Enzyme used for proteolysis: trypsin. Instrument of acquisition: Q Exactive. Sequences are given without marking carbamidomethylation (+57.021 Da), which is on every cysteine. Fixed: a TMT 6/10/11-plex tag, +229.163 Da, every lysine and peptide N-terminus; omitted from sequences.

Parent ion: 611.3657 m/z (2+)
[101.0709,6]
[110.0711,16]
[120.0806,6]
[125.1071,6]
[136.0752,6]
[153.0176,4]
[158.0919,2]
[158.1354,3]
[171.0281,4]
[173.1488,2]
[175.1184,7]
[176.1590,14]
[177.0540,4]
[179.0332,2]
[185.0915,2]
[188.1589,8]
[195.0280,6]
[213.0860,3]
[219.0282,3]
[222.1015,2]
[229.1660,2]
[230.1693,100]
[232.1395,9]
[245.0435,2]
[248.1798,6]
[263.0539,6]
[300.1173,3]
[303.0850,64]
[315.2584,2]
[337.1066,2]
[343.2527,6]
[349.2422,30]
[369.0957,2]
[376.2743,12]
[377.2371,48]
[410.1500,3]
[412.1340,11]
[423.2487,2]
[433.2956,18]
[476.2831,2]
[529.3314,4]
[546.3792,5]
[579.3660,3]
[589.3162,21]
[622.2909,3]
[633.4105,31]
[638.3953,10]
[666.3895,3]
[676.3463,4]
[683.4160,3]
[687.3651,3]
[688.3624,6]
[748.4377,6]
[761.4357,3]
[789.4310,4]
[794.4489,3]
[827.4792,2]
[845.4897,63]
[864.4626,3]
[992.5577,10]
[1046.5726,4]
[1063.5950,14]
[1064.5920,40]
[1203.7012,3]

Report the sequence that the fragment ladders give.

Neutral precursor mass: 1220.717 Da, from m/z 611.3657 at charge 2+.

The y series is read from the C-terminus and starts from water plus a proton (19.018):
y1 376.2743: +357.2565 = K(+229.16)
y2 433.2956: +57.0213 = G
y3 546.3792: +113.0836 = L/I
y4 633.4105: +87.0313 = S
y5 748.4377: +115.0272 = D
y6 845.4897: +97.0520 = P
From the last y ion to the intact peptide (MH+): 376.23 = F with the terminal +229.16

Beginning at a proton (1.007), read the b ions from the N-terminus:
b1 377.2371: +376.2298 = F with the terminal +229.16
b3 589.3162: +212.0791 = a mass that would fit D + P
b4 676.3463: +87.0301 = S
b5 789.4310: +113.0847 = L/I
Last b ion to whole peptide (MH+, less water): 414.28 = a mass that would fit G + K(+229.16)

Record: peptide FPDSLGK, matched; mass 1220.717 Da, calculated. Telling L from I takes more than these masses.

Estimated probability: 0.99
Fragment annotation:
m/z 376.27: y1
m/z 433.30: y2
m/z 546.38: y3
m/z 633.41: y4
m/z 748.44: y5
m/z 845.49: y6
m/z 423.25: y6^2
m/z 377.24: b1
m/z 589.32: b3
m/z 676.35: b4
m/z 789.43: b5
m/z 827.48: y6-H2O
m/z 349.24: a1
m/z 761.44: a5
m/z 300.12: int. PDS
m/z 120.08: imm. F
m/z 230.17: tag ion